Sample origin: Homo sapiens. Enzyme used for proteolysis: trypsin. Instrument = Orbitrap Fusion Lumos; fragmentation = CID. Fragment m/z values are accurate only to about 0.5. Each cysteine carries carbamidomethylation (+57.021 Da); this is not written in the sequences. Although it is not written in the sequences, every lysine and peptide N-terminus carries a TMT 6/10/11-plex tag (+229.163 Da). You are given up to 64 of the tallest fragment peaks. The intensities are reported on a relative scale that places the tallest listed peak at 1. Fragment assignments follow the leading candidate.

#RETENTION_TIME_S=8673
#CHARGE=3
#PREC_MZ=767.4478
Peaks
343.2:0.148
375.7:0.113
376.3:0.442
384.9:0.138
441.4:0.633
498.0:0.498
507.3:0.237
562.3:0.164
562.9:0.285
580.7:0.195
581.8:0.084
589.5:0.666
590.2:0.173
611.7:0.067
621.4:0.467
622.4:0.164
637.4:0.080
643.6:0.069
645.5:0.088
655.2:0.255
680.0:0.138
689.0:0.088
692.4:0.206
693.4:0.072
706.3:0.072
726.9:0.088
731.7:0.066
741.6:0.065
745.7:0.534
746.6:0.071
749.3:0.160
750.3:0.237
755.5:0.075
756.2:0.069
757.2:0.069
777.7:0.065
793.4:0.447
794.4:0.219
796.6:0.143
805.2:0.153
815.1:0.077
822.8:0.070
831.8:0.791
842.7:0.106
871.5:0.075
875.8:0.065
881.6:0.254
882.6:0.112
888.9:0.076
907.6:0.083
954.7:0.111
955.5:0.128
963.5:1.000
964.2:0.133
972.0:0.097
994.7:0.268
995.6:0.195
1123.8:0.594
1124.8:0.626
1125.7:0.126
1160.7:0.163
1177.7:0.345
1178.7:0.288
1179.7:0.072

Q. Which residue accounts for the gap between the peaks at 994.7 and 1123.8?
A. The observed gap, 129.1, agrees with the residue mass of glutamate (E), 129.0.

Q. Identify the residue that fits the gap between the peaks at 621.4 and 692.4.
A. That is a gap of 71.0, so it matches alanine (A) (residue mass 71.0).

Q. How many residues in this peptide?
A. It contains 18 residues.

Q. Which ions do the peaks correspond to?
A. b1 at 343.2 | y1 at 376.3 | b6++ at 384.9 | b7++ at 441.4 | y2 at 507.3 | b9++ at 562.3 | y9++ at 589.5 | y3 at 621.4 | y3 isotope at 622.4 | b5-H2O at 637.4 | b12-H2O++ at 689.0 | y4 at 692.4 | y4 isotope at 693.4 | b13-H2O++ at 745.7 | y5 at 793.4 | y5 isotope at 794.4 | b14++ at 805.2 | b15-H2O++ at 831.8 | b7 at 881.6 | b7 isotope at 882.6 | b17++ at 963.5 | b8 at 994.7 | b8 isotope at 995.6 | b9 at 1123.8 | y9 at 1177.7 | y9 isotope at 1178.7

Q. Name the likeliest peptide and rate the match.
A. {"LPGASLLLEPSSLTANMK": "near certain, 99%"}

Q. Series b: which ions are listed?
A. b1, b6, b7, b8, b9, b14 and b17.

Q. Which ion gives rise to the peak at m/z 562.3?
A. m/z 562.3: b9++, the first 9 residues (LPGASLLLE), charge 2+.

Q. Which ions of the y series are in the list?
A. y1, y2, y3, y4, y5 and y9.

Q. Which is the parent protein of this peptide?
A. ALK tyrosine kinase receptor (ALK, Q9UM73), residues 1550 to 1567.